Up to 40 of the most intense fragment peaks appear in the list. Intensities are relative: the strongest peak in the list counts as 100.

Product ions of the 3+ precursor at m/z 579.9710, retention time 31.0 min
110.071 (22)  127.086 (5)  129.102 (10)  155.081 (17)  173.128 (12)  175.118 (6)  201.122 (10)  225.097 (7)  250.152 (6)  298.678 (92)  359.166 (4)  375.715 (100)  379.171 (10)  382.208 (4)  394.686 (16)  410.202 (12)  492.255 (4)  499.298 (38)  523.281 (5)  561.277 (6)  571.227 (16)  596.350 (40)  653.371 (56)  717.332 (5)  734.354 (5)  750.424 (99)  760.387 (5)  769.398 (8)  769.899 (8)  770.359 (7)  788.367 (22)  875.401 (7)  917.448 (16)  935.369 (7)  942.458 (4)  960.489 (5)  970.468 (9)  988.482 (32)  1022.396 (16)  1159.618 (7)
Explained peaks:
- 175.118: y1 +R
- 499.298: y5
- 250.152: y5++
- 596.350: y6 +P
- 298.678: y6++
- 653.371: y7 +G
- 750.424: y8 +P
- 375.715: y8++
- 1159.618: y13
- 769.398: y17++
- 201.122: b2 +LS
- 492.255: b5 +PGH
- 917.448: b10
- 988.482: b11 +A
- 760.387: y17-H2O++
- 561.277: b6-H2O
- 970.468: b11-H2O
- 173.128: a2
- 960.489: a11
- 127.086: internal PG-CO
- 155.081: internal PG
- 225.097: internal HS
- 379.171: internal SPGH
- 410.202: internal PPSGA
- 110.071: imm. H
- 769.899: y17++ isotope
Proposed peptide: LSPGHSPPSGAPGPPAGVR, 99%
Theoretical neutral mass: 1736.8958 Da; Backbone bonds with an ion: 9 of 18; Source protein: von Willebrand factor C and EGF domain-containing protein (VWCE, Q96DN2); Organism: Homo sapiens; Order not fixed by the main ion series: L1-S2, P3-H5, P7-G10, P15-V18

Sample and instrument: The sample originates from Homo sapiens. Fragmented using HCD.